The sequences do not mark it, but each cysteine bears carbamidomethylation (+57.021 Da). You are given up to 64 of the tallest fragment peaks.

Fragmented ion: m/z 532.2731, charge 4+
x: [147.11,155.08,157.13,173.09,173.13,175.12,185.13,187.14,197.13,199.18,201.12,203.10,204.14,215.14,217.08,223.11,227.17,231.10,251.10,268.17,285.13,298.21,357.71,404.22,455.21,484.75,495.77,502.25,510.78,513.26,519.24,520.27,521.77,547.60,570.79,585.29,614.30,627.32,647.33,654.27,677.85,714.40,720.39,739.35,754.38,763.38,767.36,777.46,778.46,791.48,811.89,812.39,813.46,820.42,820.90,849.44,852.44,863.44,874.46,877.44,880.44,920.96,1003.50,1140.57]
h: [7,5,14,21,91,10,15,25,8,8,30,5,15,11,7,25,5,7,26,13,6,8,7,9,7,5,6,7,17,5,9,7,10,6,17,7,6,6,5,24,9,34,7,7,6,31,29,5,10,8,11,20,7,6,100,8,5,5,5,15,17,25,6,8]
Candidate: ATISIDGNTLHEVQKDAEGK
Confidence: secure
Modified residues: none
Formula: C89H148N26O34
Calculated mass: 2125.0651 Da
Error: -0.9 ppm
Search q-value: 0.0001
Organism: Psylliodes chrysocephalus
Peak annotations: 147.11 -> y1 +K; 204.14 -> y2 +G; 404.22 -> y4 +AE; 519.24 -> y5 +D; 647.33 -> y6 +K; 874.46 -> y8 +VQ; 1003.50 -> y9 +E; 1140.57 -> y10 +H; 570.79 -> y10^2; 627.32 -> y11^2 +L; 677.85 -> y12^2 +T; 763.38 -> y14^2 +GN; 820.90 -> y15^2 +D; 547.60 -> y15^3; 877.44 -> y16^2 +I; 585.29 -> y16^3; 920.96 -> y17^2 +S; 614.30 -> y17^3; 173.09 -> b2 +AT; 811.89 -> y15-H2O^2; 155.08 -> b2-H2O; 268.17 -> b3-H2O; 754.38 -> b8-H2O; 173.13 -> internal IS-CO; 187.14 -> internal TI-CO; 197.13 -> internal TI-H2O; 201.12 -> internal IS; 215.14 -> internal TI; 812.39 -> y15-H2O^2 M+1

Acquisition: The sample was prepared from Psylliodes chrysocephalus. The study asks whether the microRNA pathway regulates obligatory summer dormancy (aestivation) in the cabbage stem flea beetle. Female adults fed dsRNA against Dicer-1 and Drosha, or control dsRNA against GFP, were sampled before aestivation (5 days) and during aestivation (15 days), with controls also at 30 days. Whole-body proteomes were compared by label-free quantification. Sample details: material: whole body, adult females (pool of 4). The digestion used trypsin. Recorded with HCD fragmentation (instrument: Q Exactive).